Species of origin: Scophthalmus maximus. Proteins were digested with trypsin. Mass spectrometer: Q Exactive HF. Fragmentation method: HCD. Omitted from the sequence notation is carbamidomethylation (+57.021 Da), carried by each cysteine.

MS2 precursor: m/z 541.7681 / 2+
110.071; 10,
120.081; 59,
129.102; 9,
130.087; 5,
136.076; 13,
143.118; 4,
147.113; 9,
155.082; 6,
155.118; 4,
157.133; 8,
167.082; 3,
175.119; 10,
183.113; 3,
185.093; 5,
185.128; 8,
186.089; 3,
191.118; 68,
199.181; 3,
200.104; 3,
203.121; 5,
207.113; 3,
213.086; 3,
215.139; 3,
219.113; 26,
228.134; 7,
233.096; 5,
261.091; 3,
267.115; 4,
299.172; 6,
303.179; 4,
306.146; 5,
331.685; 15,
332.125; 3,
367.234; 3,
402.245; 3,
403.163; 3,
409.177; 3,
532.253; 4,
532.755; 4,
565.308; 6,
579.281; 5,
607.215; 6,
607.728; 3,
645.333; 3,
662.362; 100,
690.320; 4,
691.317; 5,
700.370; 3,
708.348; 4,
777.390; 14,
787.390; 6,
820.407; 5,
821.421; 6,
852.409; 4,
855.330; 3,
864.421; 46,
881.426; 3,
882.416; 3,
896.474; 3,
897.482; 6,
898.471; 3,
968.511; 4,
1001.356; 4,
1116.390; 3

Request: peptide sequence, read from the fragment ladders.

A neutral mass of 1081.522 Da follows from the precursor at m/z 541.7681 with charge 2+.

Take water plus a proton (19.018) as the start and read the y series from the C-terminus:
y1 175.119: +156.101 = R
y2 303.179: +128.060 = Q
y3 402.245: +99.066 = V
y4 565.308: +163.063 = Y
y5 662.362: +97.054 = P
y6 777.390: +115.028 = D
y7 864.421: +87.031 = S
MH+ exceeds the last y ion by 218.11, corresponding to a gap (could be A + F, in either order)

Beginning at a proton (1.007), read the b ions from the N-terminus:
b2 219.113: +218.106 = a gap (could be A + F, in either order)
b3 306.146: +87.033 = S

These steps get as far as (218.106 Da)SDPYVQR, leaving the gaps open.

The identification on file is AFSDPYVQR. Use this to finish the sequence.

218.106 Da is AF, whose residues add up to 218.106.
Total: 1081.519 Da calculated, 1081.522 Da from the precursor.

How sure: very strong
Identified fragments: y5 at 662.362 | a2 at 191.118 | imm. F at 120.081 | y7 at 864.421 | b2 at 219.113 | y5^2+ at 331.685 | y6 at 777.390 | imm. Y at 136.076 | y1 at 175.119 | int(VQ) at 228.134 | y4 at 565.308 | int(DP-CO) at 185.093 | b3 at 306.146 | y2 at 303.179 | y3 at 402.245 | y5-NH3 at 645.333 | b4-H2O at 403.163 | int(DP) at 213.086